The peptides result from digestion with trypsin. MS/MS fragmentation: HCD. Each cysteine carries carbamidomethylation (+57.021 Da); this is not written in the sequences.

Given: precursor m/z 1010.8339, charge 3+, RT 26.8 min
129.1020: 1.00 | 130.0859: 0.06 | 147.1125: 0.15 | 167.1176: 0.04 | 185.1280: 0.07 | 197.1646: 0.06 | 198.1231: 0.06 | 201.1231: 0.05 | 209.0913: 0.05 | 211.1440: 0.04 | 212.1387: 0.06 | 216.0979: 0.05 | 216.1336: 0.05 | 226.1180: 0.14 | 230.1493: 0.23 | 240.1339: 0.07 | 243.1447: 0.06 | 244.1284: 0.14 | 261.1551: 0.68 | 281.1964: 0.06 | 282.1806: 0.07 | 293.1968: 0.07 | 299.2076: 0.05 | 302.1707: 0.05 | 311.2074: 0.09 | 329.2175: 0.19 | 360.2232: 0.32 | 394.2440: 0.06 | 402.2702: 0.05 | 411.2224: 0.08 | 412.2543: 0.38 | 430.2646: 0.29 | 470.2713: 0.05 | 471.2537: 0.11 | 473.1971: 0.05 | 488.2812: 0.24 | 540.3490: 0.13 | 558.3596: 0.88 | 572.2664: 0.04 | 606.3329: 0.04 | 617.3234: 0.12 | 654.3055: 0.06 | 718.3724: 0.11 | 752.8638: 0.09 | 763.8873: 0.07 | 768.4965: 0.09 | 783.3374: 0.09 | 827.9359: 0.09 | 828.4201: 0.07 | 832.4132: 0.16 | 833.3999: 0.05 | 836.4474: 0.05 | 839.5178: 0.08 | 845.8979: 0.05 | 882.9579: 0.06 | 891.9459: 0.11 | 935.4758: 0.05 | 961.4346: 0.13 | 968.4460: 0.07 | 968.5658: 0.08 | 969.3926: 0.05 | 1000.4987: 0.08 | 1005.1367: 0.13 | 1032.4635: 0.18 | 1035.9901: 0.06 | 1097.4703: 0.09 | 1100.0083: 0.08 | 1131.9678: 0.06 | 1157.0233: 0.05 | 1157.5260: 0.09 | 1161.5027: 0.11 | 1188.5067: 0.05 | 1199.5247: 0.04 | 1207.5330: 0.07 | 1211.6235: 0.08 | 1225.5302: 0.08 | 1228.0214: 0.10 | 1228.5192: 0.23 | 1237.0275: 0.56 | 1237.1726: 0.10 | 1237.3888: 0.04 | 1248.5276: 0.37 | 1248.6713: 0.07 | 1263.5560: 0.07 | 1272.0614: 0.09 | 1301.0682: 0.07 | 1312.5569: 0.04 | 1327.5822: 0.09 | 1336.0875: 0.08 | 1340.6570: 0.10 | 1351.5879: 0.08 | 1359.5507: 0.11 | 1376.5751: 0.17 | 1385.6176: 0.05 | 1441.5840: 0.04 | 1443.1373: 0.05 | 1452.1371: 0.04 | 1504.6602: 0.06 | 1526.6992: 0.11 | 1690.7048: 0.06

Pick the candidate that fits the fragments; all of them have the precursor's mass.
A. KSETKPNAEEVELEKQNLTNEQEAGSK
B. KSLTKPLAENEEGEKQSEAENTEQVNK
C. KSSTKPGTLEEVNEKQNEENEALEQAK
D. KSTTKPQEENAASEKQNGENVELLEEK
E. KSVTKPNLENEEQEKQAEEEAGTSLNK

B, sequence KSLTKPLAENEEGEKQSEAENTEQVNK. Totals of matched b and y ions: 2 for A, 18 for B, 3 for C, 2 for D and 3 for E.

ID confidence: 99%
Peak annotations: 129.1020 -> y1-18, 558.3596 -> b5, 261.1551 -> y2, 412.2543 -> b4-18, 360.2232 -> y3, 430.2646 -> b4, 488.2812 -> y4, 329.2175 -> b3, 832.4132 -> y7, 147.1125 -> y1, 244.1284 -> y2-17, 540.3490 -> b5-18, 617.3234 -> y5, 718.3724 -> y6, 471.2537 -> y4-17, 768.4965 -> b7, 752.8638 -> y13^2, 827.9359 -> b15^2, 311.2074 -> b3-18, 411.2224 -> internal-PLAE, 763.8873 -> b14^2, 282.1806 -> internal-PLA, 882.9579 -> b16-18^2, 130.0859 -> y1-17, 198.1231 -> b2-18, 243.1447 -> y2-18, 654.3055 -> internal-PLAENE, 302.1707 -> internal-SLT, 470.2713 -> y4-18, 845.8979 -> y15^2, 935.4758 -> b17^2, 473.1971 -> internal-NTEQ, 402.2702 -> a4, 216.1336 -> b2, 572.2664 -> y10-18^2, 606.3329 -> b11^2